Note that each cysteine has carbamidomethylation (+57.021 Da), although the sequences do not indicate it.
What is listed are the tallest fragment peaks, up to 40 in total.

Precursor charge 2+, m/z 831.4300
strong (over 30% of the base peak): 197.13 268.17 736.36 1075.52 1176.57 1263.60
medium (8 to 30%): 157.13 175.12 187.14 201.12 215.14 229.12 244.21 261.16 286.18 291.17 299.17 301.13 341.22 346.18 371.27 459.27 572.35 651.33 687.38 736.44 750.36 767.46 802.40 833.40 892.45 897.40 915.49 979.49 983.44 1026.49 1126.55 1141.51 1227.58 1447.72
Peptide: LTAISTCLDDIINGR
P(correct): 99%
Competing matches: none
Molecular formula: C69H120N20O25S; Calculated mass: 1660.8454 Da; Mass error: +0.0 ppm; Bond coverage: 12 of 14; Protein match: Cullin, putative (EHI_148160, C4LSY6); Location: 33-47; Organism: Entamoeba histolytica; Measured neutral mass: 1660.845 Da; Stretches of unproven order: L1-T2, N13-G14
Ions assigned: 175.12 is y1; 187.14 is a2; 197.13 is b2-H2O; 201.12 is int. IS; 215.14 is b2; 229.12 is int. LD; 268.17 is b3-H2O; 286.18 is b3; 341.22 is int. IIN; 346.18 is y3; 459.27 is y4; 572.35 is y5; 687.38 is y6; 802.40 is y7; 915.49 is y8; 1075.52 is y9; 1176.57 is y10; 1263.60 is y11; 1447.72 is y13

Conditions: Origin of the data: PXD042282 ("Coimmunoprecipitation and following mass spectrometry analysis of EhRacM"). The analysed material came from Entamoeba histolytica HM-1:IMSS. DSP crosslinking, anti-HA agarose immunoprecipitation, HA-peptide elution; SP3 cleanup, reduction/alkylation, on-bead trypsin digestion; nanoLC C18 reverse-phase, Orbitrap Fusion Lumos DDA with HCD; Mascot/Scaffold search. The sample: strain: HM-1:IMSS; material: trophozoites; genotype: HA-EhRacM overexpression; treatment: DSP crosslinking; medium: BIS medium; extract: anti-HA co-immunoprecipitation eluate. The peptides come from proteins digested with trypsin. These spectra were measured on Orbitrap Fusion Lumos.